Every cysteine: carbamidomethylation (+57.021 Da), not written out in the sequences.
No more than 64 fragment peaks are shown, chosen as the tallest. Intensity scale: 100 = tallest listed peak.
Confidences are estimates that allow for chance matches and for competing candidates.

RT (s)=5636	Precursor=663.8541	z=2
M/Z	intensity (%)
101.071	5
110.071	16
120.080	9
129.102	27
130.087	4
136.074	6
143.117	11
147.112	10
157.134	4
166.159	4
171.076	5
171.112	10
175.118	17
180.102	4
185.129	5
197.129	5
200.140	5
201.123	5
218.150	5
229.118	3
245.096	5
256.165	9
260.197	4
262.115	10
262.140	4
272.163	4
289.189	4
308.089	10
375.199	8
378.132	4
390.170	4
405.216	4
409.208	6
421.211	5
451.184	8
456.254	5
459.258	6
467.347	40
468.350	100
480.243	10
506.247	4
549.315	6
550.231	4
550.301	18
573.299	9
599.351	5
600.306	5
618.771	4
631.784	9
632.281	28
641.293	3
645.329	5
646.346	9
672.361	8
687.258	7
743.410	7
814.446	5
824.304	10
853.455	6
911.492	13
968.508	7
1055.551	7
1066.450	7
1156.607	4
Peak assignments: 147.112 is y1; 218.150 is y2; 459.258 is y5; 573.299 is y6; 672.361 is y7; 743.410 is y8; 814.446 is y9; 911.492 is y10; 456.254 is y10^2; 968.508 is y11; 1055.551 is y12; 1156.607 is y13; 171.112 is b2; 272.163 is b3; 129.102 is y1-H2O; 130.087 is y1-NH3; 200.140 is y2-H2O; 201.123 is y2-NH3; 143.117 is a2
Best candidate: AVTSGPAAVNGPSAK
Reliability: 99%
Elemental formula: C56H95N17O20 | Monoisotopic mass: 1325.6939 Da | Precursor error: -0.2 ppm | Bonds covered: 11 of 14 | Organism: Danio rerio | Observed mass: 1325.694 Da

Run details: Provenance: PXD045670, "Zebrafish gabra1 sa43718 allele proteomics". Organism(s): Danio rerio. Conditions of this sample: material: whole brain homogenate. Protease used: trypsin. Measurements were performed with Q Exactive as the instrument.